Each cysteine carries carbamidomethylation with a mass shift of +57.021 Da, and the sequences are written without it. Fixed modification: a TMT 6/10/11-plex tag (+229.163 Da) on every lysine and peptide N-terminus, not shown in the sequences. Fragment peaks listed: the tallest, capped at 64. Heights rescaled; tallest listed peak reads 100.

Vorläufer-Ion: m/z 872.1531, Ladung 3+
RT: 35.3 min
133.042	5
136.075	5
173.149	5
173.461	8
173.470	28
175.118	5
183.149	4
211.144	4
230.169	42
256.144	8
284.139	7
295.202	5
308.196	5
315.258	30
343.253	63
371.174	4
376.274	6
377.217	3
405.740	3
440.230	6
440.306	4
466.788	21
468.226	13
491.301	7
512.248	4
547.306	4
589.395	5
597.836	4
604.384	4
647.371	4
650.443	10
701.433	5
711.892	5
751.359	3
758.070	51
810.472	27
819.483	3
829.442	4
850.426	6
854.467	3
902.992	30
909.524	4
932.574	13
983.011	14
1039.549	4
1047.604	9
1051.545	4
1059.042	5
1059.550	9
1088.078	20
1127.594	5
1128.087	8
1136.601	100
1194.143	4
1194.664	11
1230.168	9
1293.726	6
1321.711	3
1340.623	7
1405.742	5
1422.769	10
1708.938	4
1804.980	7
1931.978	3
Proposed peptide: LPPLCPWVEVFDLTEGKR (prob. 99%)
Modifications: only the fixed ones
Bond coverage: 14 of 17
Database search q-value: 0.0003
Protein: Uncharacterized protein (CTHT_0049450, G0SB98)
Residues: 2534-2551
Organism: Chaetomium thermophilum
Neutral mass: 2613.437 Da
Order not fixed by the main ion series: W7-V8, T14-E15, G16-K17
Identified fragments: Imm-C(cam) at 133.04, y1 at 175.12, internal PL-CO at 183.15, internal PL at 211.14, intact tag at 230.17, internal PW-CO at 256.14, internal PW at 284.14, y3++ at 295.20, internal PPL at 308.20, a1 at 315.26, b1 at 343.25, internal PLC at 371.17, b2 at 440.31, y6++ at 466.79, internal PPLC at 468.23, internal PWVE at 512.25, y3 at 589.40, y8++ at 597.84, y9++ at 647.37, b4 at 650.44, y10++ at 711.89, internal PPLCPW at 751.36, y17+++ at 758.07, b5 at 810.47, y5 at 819.48, y12++ at 854.47, y13++ at 902.99, y6 at 932.57, y14++ at 983.01, y15++ at 1039.55, y7 at 1047.60, y16++ at 1088.08, y17-H2O++ at 1127.59, y17-NH3++ at 1128.09, y17++ at 1136.60, y8 at 1194.66, y9 at 1293.73, b9 at 1321.71, y10-NH3 at 1405.74, y10 at 1422.77, y13 at 1804.98

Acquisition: The sample was obtained from Thermochaetoides thermophila. Proteolytic enzyme: trypsin. Mass spectrometer: Q Exactive Plus. Fragmentation method: HCD.